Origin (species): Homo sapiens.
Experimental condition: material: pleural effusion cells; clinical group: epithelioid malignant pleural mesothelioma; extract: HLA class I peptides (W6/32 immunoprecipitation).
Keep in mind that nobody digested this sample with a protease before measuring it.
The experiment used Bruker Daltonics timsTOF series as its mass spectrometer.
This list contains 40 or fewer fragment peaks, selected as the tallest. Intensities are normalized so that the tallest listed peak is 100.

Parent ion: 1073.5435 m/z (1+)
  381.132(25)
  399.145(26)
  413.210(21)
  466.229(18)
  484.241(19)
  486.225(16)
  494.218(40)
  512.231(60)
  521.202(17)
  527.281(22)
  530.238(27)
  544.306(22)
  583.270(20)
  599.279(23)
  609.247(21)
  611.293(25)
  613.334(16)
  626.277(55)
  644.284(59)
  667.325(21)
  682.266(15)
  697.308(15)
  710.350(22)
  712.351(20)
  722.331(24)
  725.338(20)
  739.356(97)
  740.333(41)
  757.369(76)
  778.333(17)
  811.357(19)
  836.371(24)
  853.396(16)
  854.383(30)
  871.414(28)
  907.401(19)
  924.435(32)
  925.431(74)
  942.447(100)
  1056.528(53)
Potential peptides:
#1 EEASINLNAI - 75%
#2 EDATLNLNAI - 25%
The fragments do not clearly separate these candidates.
Observed mass: 1072.536 Da
Fragment annotation for the first candidate:
544.306 → y5+
530.238 → b5+
644.284 → b6+
757.369 → b7+
871.414 → b8+
942.447 → b9+
527.281 → y5-NH3+
512.231 → b5-H2O+
626.277 → b6-H2O+
739.356 → b7-H2O+
853.396 → b8-H2O+
854.383 → b8-NH3+
924.435 → b9-H2O+
413.210 → NLNA internal